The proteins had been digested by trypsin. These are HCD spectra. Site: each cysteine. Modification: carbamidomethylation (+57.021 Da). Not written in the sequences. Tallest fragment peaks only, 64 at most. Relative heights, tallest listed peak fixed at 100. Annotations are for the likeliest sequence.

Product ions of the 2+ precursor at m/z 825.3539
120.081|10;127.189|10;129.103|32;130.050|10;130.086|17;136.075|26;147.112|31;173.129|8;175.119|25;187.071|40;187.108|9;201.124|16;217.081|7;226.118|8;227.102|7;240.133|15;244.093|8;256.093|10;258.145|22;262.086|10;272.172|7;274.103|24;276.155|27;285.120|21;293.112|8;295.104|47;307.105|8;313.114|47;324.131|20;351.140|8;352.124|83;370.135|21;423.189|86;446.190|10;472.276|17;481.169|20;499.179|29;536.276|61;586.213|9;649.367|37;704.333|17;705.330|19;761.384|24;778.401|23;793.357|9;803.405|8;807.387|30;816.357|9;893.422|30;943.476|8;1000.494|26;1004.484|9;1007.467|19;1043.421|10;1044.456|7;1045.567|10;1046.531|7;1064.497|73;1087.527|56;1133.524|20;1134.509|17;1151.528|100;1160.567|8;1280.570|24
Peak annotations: 147.112 -> y1 +K; 276.155 -> y2 +E; 423.189 -> y3 +M(ox); 536.276 -> y4 +L; 649.367 -> y5 +L; 778.401 -> y6 +E; 893.422 -> y7 +D; 1007.467 -> y8 +N; 1064.497 -> y9 +G; 1151.528 -> y10 +S; 1280.570 -> y11 +E; 313.114 -> b4; 370.135 -> b5 +G; 499.179 -> b6 +E; 586.213 -> b7 +S; 129.103 -> y1-18; 130.086 -> y1-17; 258.145 -> y2-18; 472.276 -> y4-64; 761.384 -> y6-17; 943.476 -> y8-64; 1000.494 -> y9-64; 1087.527 -> y10-64; 1133.524 -> y10-18; 1134.509 -> y10-17; 295.104 -> b4-18; 352.124 -> b5-18; 481.169 -> b6-18; 285.120 -> a4; 793.357 -> parent-64^2; 816.357 -> parent-18^2; 187.071 -> internal GE; 217.081 -> internal ES; 256.093 -> internal SGE-18; 274.103 -> internal SGE
Potential peptides:
* (pyro)-QGGSGESGNDELLM(ox)EK (prob. 99%)
Theoretical neutral mass: 1648.6886 Da; Mass error: +2.8 ppm; Measured neutral mass: 1648.693 Da